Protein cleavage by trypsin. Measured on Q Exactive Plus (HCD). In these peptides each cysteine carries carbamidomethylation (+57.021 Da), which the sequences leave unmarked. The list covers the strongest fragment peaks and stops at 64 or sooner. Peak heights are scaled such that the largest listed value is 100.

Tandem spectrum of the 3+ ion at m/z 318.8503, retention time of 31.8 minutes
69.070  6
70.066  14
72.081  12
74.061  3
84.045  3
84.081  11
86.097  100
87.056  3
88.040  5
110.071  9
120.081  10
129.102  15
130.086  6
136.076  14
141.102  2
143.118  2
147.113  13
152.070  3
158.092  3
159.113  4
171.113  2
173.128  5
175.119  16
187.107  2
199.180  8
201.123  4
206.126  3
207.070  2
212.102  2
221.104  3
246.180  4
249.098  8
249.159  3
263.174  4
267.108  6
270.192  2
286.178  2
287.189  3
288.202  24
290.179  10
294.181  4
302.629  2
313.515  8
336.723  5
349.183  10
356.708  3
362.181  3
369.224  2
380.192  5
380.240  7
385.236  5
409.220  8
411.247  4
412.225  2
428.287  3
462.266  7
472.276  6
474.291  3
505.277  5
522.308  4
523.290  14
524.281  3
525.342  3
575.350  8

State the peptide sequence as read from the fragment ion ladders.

The precursor at m/z 318.8503 with charge 3+ has a neutral mass of 953.529 Da.

y ions: C-terminus first, starting mass water plus a proton (19.018):
y1 175.119: +156.101 = R
y3 349.183: +174.064 = tentatively S + S
y4 462.266: +113.083 = L/I
y5 575.350: +113.084 = L/I
What remains between the final y ion and the whole peptide (MH+)? 379.19 = a stretch that the mass alone does not identify

Result: [379.19 Da]LL[174.064 Da]R, incomplete where a mass is shown. Read L as L or I.

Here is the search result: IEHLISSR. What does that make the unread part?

379.19: IEH, 379.186 by calculation
174.064: SS, 174.064 by calculation
The peptide's calculated mass is 953.529 Da.

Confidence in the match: 0.99
Ions assigned: 84.05 -> E-H2O immonium; 86.10 -> L/I immonium; 110.07 -> H immonium; 158.09 -> y1-NH3; 175.12 -> y1; 349.18 -> y3; 356.71 -> y6++; 362.18 -> b3-H2O; 380.19 -> b3; 412.23 -> y7-H2O++; 462.27 -> y4; 575.35 -> y5